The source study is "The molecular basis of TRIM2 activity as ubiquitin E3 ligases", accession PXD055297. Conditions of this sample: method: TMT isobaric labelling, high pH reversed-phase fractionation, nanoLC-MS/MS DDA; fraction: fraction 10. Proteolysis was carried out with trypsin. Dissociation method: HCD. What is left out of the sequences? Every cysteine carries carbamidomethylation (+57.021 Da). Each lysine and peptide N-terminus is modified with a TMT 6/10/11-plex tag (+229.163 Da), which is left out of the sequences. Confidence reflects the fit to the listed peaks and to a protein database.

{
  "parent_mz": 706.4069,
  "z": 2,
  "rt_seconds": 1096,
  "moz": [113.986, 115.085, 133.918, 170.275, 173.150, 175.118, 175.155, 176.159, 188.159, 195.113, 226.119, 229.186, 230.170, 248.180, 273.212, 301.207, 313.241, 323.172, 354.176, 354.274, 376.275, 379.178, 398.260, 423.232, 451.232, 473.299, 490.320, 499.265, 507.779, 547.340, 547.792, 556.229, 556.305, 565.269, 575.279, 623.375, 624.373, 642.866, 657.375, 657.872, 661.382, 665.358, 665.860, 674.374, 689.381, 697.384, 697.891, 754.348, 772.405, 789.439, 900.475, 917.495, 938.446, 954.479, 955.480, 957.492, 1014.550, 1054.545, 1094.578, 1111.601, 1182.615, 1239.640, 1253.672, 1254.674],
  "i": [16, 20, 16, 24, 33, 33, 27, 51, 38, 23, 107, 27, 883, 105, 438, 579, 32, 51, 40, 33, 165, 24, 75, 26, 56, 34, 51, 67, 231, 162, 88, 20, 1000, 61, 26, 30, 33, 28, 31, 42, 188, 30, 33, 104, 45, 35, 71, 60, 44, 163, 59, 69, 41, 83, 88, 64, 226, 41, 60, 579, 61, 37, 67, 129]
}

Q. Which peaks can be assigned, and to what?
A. 376.275 y1, 490.320 y2, 547.340 y3, 661.382 y4, 789.439 y5, 917.495 y6, 1014.550 y7, 507.779 y7 2+, 1111.601 y8, 556.305 y8 2+, 301.207 b1, 398.260 b2, 623.375 b4, 900.475 y6-NH3, 499.265 y7-NH3 2+, 1094.578 y8-NH3, 547.792 y8-NH3 2+, 273.212 a1, 697.891 p-NH3 2+, 195.113 internal-PP, 226.119 internal-PQ, 323.172 internal-PPQ, 354.176 internal-PQQ, 451.232 internal-PPQQ, 565.269 internal-PPQQN, 230.170 tag ion

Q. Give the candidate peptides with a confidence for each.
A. APPQQNGNK
Match probability: 0.99

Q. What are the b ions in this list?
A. b1, b2 and b4.

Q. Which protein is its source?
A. CBP80/20-dependent translation initiation factor (Ctif, Q6PEE2, Mus musculus), residues 80 to 88.

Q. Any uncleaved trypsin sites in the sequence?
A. None.

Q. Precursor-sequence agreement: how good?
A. Computed m/z 706.4065, giving +0.5 ppm error.